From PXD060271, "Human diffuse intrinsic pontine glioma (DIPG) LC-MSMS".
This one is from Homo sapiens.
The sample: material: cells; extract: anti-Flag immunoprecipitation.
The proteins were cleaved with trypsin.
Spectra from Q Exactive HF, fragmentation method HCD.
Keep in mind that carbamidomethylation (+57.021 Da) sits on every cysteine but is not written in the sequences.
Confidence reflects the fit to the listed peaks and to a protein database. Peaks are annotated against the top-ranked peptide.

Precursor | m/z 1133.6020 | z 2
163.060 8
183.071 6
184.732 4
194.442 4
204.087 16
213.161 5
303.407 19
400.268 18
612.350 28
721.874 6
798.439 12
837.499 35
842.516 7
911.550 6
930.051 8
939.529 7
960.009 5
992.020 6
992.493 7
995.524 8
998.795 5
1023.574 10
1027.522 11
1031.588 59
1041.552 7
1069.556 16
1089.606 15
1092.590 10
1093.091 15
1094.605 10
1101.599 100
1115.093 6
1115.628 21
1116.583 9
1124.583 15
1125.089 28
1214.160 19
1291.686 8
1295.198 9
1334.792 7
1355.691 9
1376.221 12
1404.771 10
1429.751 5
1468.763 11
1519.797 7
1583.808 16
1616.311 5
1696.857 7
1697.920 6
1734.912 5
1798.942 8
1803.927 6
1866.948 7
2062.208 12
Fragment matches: {"400.268": "y3 +RPK", "612.350": "y5 +PD", "837.499": "y7 +PK", "1023.574": "y9 +GE", "1094.605": "y10 +A", "1355.691": "y12 +NM(ox)", "1468.763": "y13 +I", "1583.808": "y14 +D", "1696.857": "y15 +L", "992.020": "y18^2 +GQT", "1027.522": "y19^2 +A", "213.161": "b2 +VL", "798.439": "b8", "1866.948": "b18", "1291.686": "y12-CH4SO", "1404.771": "y13-CH4SO", "1519.797": "y14-CH4SO", "960.009": "y18-CH4SO^2", "995.524": "y19-CH4SO^2", "1734.912": "b17-NH3", "1101.599": "parent-CH4SO^2", "1124.583": "parent-H2O^2", "1125.089": "parent-NH3^2"}
Putative IDs:
- VLAGQTLDINM(ox)AGEPKPDRPK [near certain]
Mods: oxidation on M11
Chemical formula: C97H164N28O32S
Precursor mass error: +4.7 ppm
Bond coverage: 11 of 20
From protein: RNA-binding protein Raly (RALY, Q9UKM9)
Position in protein: 79-99
Protein's organism: Homo sapiens
Precursor neutral mass: 2265.189 Da